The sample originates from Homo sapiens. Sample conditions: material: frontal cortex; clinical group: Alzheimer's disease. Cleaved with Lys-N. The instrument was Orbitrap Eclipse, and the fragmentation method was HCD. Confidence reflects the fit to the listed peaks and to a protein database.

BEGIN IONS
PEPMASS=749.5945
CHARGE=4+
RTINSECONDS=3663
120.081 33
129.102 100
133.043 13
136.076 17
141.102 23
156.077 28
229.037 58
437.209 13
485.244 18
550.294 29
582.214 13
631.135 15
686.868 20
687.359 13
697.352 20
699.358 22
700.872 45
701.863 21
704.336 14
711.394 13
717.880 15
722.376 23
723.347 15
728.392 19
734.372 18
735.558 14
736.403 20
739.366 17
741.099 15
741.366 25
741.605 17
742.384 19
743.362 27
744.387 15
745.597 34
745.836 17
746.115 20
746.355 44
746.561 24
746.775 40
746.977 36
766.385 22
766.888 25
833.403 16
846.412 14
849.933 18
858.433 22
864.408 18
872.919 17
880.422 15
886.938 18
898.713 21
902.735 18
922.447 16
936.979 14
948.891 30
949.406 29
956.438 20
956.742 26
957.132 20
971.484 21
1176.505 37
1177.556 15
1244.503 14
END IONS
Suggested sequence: KGSC[Carbamidomethyl]FHRIIPGFMC[Carbamidomethyl]QGGDFTRHN[Deamidated]GTGG 75%
Annotation: 120.081 = immonium F | 133.043 = immonium C(cam) | 437.209 = b7^2+ | 485.244 = b8-17^2+ | 550.294 = b9^2+ | 700.872 = b12^2+ | 766.385 = b13^2+ | 766.888 = b13^2+ iso1 | 846.412 = b14^2+ | 948.891 = y18^2+ | 956.438 = y26^3+ | 1176.505 = y12